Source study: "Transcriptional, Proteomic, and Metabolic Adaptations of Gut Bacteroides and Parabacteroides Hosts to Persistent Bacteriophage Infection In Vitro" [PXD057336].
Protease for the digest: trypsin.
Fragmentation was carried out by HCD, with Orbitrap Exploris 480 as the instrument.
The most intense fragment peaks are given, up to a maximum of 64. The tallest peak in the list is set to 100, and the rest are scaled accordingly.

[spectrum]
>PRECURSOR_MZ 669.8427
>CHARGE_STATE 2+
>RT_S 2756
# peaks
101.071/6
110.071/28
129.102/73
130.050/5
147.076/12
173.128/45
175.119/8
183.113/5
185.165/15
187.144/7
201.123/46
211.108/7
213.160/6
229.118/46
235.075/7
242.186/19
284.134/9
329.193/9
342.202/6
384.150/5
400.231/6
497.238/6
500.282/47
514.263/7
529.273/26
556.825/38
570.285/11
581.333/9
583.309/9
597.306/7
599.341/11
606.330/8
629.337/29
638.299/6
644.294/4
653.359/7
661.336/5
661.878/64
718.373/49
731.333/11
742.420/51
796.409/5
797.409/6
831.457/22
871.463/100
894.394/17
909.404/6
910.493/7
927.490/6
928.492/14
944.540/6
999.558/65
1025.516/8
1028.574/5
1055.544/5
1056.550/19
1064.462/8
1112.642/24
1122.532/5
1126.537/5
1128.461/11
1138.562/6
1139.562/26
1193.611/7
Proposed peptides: {"TVNDLLRDQHQ": "near certain"}
Chemical formula: C55H91N19O20
Error: +1.5 ppm
Matched intensity: 15%
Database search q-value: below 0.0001
Fragment matches: imm. Q = 101.071, imm. H = 110.071, y1-NH3 = 130.050, y1 = 147.076, a2 = 173.128, b2-H2O = 183.113, b2 = 201.123, y2 = 284.134, y6 = 796.409, b8 = 927.490, b9 = 1055.544, y9 = 1138.562
Likely co-fragmented peptide: VLSM[Oxidation]YSDPEQR [z=2] - y1 = 175.119, b2 = 213.160, y4 = 529.273, y6 = 731.333, y7 = 894.394, b8 = 909.404, y9 = 1128.461